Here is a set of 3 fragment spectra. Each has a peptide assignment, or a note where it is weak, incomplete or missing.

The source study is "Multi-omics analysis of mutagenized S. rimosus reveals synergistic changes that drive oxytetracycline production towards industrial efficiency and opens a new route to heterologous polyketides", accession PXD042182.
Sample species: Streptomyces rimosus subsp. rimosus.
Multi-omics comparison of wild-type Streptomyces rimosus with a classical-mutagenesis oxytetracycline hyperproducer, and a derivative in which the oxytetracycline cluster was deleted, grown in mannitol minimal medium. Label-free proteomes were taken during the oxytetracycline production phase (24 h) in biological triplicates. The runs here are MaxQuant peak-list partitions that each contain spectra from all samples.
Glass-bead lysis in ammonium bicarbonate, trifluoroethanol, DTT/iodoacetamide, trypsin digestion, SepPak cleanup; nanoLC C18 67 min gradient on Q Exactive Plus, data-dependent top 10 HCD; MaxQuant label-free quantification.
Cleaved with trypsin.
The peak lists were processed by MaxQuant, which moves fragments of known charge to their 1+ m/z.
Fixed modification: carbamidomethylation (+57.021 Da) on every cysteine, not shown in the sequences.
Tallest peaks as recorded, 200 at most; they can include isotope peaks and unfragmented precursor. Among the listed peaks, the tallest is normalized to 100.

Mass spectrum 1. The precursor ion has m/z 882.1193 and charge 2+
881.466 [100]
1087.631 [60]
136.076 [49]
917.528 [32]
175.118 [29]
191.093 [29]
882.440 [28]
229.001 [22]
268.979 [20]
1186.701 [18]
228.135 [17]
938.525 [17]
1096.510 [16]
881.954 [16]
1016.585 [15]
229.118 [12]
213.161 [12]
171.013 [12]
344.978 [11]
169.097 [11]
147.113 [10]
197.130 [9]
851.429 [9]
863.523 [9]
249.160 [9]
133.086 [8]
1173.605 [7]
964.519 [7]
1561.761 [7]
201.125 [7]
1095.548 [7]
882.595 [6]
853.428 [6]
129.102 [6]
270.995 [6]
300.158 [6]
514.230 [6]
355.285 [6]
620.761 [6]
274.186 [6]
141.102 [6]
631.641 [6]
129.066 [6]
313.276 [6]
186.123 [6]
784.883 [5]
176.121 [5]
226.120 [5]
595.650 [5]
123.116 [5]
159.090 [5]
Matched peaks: -
Peptide candidates: unidentified

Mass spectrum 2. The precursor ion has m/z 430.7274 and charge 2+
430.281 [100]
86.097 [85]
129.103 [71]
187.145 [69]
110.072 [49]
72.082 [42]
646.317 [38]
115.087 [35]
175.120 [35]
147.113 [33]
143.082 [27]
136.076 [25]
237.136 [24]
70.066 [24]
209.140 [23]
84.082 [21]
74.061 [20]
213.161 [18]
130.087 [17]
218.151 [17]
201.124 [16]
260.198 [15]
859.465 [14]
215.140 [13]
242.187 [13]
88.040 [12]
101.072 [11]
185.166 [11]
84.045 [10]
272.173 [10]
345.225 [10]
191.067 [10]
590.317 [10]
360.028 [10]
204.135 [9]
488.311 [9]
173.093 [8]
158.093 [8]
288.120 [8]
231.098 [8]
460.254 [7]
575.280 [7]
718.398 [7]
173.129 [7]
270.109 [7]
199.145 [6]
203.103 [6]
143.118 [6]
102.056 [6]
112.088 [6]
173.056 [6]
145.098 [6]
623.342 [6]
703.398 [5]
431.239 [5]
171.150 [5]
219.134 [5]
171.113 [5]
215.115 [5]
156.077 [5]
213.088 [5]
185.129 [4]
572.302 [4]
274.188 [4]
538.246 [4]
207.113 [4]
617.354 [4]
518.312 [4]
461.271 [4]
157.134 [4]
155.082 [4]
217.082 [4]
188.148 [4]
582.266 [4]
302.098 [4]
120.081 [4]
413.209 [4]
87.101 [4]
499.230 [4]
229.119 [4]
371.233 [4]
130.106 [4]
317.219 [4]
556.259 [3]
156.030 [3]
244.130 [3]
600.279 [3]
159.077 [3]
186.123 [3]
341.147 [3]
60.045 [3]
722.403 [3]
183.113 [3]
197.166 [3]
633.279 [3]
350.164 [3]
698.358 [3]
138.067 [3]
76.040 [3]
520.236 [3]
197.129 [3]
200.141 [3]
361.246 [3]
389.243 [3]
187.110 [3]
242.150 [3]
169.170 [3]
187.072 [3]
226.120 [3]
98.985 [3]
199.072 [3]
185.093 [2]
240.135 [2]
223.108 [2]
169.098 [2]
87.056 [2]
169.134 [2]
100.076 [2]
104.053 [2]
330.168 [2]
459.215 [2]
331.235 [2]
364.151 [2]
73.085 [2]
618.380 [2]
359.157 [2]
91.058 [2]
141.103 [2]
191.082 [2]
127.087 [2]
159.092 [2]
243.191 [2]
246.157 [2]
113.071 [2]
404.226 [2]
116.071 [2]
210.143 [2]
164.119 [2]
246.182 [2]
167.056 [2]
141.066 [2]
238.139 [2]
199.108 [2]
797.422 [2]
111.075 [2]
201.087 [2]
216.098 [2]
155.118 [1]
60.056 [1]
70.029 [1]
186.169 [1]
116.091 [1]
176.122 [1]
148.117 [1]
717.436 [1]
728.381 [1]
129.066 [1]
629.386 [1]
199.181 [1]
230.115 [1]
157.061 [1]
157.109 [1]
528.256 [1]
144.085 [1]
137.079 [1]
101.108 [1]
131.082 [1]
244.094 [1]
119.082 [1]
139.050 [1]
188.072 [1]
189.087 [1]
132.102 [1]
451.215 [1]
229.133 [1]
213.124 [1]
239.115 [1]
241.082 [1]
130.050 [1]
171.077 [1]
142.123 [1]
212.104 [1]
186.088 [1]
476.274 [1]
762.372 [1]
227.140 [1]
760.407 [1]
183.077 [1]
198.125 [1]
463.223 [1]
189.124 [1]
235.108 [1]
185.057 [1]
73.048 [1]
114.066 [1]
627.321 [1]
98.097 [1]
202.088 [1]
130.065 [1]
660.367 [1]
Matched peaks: 175.120 is y1+ +R; 246.157 is y2+ +A; 345.225 is y3+ +V; 460.254 is y4+ +D; 575.280 is y5+ +D; 646.317 is y6+ +A; 215.140 is b2+ +TL; 157.109 is y1-H2O+; 158.093 is y1-NH3+; 229.133 is y2-NH3+; 197.129 is b2-H2O+; 74.061 is a1+; 187.145 is a2+; 302.098 is ADD internal; 72.082 is imm V; 86.097 is imm L/I; 88.040 is imm D; 112.088 is imm R-NH3; 73.085 is imm V isotope; 87.101 is imm L/I isotope; 176.122 is y1+ isotope; 188.148 is a2+ isotope
Peptide candidates:
1) TLADDVAR: 0.75

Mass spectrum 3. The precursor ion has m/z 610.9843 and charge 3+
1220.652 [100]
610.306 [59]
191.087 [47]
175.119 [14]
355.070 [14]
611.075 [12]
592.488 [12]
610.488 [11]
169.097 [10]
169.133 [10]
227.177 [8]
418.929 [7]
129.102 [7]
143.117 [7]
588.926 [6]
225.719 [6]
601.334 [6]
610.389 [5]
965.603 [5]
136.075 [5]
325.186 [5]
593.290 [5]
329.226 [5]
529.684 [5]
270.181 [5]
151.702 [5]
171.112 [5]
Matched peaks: -
Peptide candidates: unknown